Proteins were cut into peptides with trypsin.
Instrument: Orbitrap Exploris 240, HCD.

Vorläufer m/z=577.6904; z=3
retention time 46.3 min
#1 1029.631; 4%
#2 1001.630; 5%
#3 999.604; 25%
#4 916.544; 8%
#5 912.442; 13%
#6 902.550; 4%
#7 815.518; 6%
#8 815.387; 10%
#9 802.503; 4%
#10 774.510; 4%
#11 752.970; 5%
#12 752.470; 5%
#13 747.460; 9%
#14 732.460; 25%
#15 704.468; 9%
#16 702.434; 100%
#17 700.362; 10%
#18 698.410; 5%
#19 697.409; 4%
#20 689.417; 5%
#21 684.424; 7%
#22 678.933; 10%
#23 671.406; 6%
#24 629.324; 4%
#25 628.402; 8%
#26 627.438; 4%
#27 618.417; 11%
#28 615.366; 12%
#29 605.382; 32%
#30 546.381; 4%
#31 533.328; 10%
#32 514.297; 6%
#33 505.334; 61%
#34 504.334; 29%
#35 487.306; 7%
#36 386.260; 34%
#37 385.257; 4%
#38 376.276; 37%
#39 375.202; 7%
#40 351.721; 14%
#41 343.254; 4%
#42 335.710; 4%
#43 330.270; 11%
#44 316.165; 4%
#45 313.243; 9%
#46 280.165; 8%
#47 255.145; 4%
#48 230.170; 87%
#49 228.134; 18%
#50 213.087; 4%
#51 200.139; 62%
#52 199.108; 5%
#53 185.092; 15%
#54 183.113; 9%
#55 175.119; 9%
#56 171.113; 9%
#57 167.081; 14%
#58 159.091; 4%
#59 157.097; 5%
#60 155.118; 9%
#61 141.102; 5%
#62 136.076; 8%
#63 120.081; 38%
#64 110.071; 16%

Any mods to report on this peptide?
Yes, record a TMT 6/10/11-plex tag on K4 and a TMT 6/10/11-plex tag on K11.

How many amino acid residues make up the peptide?
Residue count: 11.

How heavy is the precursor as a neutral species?
1730.049 Da, from (m/z − 1.00728) × 3.

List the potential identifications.
NLFK[TMT6plex]PSLPTQK[TMT6plex], probability 99%

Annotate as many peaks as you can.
{"120.081": "imm. F", "157.097": "internal PS-28", "167.081": "internal PS-18", "171.113": "internal PT-28", "185.092": "internal PS", "199.108": "internal PT", "200.139": "a2", "228.134": "b2", "230.170": "intact tag", "351.721": "y4^2+", "375.202": "b3", "376.276": "y1", "487.306": "y2-17", "504.334": "y2", "505.334": "internal FK[TMT6plex]", "605.382": "y3", "618.417": "internal LFK[TMT6plex]", "678.933": "y8^2+", "684.424": "y4-18", "689.417": "internal FK[TMT6plex]PS", "702.434": "y4", "704.468": "a4", "732.460": "b4", "752.470": "y9^2+", "752.970": "y9^2+ M+1", "815.518": "y5", "902.550": "y6", "916.544": "b6", "999.604": "y7", "1001.630": "a7", "1029.631": "b7"}

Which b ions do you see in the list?
b2, b3, b4, b6 and b7.

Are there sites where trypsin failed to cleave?
Zero missed sites.

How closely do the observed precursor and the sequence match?
With a calculated m/z of 577.6905, the error comes to -0.2 ppm.

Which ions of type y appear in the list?
y1, y2, y3, y4, y5, y6, y7, y8 and y9.